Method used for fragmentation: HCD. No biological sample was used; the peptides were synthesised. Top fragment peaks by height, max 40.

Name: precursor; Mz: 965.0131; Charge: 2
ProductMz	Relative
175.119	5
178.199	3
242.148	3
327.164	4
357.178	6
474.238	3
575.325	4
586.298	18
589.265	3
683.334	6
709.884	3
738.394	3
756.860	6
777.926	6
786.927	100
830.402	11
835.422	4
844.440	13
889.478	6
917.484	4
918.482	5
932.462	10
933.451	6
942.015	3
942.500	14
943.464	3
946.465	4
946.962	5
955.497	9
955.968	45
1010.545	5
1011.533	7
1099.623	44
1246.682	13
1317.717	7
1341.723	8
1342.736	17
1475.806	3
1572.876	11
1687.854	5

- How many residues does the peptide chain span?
  Residue count: 18.

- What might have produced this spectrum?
  IQDPGTAFPINSIRQGSK
Confidence: 99%

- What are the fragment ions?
  242.148 b2+ | 327.164 int(PGTA) | 357.178 b3+ | 575.325 y5+ | 683.334 b7+ | 709.884 y13++ | 738.394 y14++ | 777.926 y15-H2O++ | 786.927 y15++ | 830.402 b8+ | 835.422 y16-H2O++ | 844.440 y16++ | 889.478 y8+ | 1099.623 y10+ | 1246.682 y11+ | 1317.717 y12+ | 1475.806 y14+ | 1572.876 y15+ | 1687.854 y16+

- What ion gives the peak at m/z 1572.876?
  That's y15+ at m/z 1572.876, in other words the last 15 residues (PGTAFPINSIRQGSK), charge 1+.

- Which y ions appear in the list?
  y5, y8, y10, y11, y12, y13, y14, y15 and y16.

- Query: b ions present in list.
  b2, b3, b7 and b8.

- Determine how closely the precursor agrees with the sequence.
  The deviation from the calculated m/z of 965.0131 is 0.0 ppm.